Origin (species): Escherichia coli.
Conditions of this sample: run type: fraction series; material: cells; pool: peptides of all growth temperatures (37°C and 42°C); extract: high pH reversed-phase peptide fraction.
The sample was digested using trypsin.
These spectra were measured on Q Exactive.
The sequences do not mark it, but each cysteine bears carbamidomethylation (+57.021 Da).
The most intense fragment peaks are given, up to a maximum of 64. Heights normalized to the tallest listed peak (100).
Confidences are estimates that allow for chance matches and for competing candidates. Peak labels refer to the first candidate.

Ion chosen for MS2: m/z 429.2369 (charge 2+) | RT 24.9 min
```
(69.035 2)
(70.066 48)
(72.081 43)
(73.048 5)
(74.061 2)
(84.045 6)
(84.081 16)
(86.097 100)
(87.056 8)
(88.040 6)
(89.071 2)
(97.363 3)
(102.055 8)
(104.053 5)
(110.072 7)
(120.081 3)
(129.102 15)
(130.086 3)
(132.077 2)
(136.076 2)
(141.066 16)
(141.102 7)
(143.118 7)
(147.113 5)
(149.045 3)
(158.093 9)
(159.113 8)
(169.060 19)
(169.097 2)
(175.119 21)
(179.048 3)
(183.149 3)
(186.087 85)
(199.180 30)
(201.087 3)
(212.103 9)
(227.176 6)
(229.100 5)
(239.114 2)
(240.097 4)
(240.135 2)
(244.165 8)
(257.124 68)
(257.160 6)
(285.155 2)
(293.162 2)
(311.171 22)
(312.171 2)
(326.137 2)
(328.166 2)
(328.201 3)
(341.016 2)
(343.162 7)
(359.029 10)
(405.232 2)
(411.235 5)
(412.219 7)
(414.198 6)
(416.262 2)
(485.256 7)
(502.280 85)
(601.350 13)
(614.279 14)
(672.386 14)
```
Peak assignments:
* 70.066 = immonium P
* 72.081 = immonium V
* 87.056 = immonium N
* 104.053 = immonium M
* 158.093 = a2
* 169.060 = b2-NH3
* 175.119 = y1
* 186.087 = b2
* 229.100 = internal PM
* 239.114 = b3-H2O
* 240.097 = b3-NH3
* 257.124 = b3
* 257.160 = y2-NH3
* 285.155 = internal NAV
* 328.166 = internal VPM
* 405.232 = y3
* 485.256 = y4-NH3
* 502.280 = y4
* 601.350 = y5
* 672.386 = y6
Top candidate: ANAVPMVR (prob. 0.99)
Chemical formula: C36H64N12O10S
Mass error: +0.4 ppm
Bonds covered: 5 of 7
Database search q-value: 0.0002
Source protein: Aerotaxis receptor (aer, P50466)
Protein positions: 97-104
Organism: Escherichia coli
Stretches of unproven order: A1-N2, M6-V7